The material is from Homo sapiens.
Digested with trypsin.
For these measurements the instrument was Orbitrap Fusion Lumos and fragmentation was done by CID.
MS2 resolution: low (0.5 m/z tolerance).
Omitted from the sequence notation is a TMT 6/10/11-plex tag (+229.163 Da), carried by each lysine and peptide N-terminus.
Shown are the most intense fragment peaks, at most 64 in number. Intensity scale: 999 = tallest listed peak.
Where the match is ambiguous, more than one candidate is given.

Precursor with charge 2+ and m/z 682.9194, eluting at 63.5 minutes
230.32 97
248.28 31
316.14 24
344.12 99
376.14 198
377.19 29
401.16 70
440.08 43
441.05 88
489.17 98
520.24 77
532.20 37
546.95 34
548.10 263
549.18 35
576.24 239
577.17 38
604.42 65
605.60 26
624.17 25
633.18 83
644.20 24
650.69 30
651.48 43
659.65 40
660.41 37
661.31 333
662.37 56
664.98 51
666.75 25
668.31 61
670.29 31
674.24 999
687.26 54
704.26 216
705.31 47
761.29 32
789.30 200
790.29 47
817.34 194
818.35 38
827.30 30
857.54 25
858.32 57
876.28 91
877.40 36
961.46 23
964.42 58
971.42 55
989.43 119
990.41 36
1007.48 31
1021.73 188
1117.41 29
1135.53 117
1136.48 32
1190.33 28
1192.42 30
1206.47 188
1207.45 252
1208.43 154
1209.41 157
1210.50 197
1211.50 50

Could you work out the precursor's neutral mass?
The neutral mass is 1363.824 Da, from (m/z − 1.00728) × 2.

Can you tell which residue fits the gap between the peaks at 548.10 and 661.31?
The gap is 113.21, which matches leucine or isoleucine (L/I), residue mass 113.08.

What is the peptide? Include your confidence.
NGFIQSLK
Probability: 99%

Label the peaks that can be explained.
376.14 is y1+; 489.17 is y2+; 576.24 is y3+; 704.26 is y4+; 817.34 is y5+; 964.42 is y6+; 1021.73 is y7+; 344.12 is b1+; 401.16 is b2+; 548.10 is b3+; 661.31 is b4+; 789.30 is b5+; 876.28 is b6+; 989.43 is b7+; 687.26 is y4-NH3+; 644.20 is b4-NH3+; 858.32 is b6-H2O+; 971.42 is b7-H2O+; 316.14 is a1+; 520.24 is a3+; 633.18 is a4+; 761.29 is a5+; 961.46 is a7+; 674.24 is precursor-H2O++; 377.19 is y1+ iso1; 549.18 is b3+ iso1; 577.17 is y3+ iso1; 662.37 is b4+ iso1; 705.31 is y4+ iso1; 790.29 is b5+ iso1; 818.35 is y5+ iso1; 877.40 is b6+ iso1; 990.41 is b7+ iso1

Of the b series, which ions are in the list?
b1, b2, b3, b4, b5, b6 and b7.

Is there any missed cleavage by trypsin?
It has none.

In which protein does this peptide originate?
Immunoglobulin G-binding protein A (spa, P38507, Staphylococcus aureus), residues 62 to 69.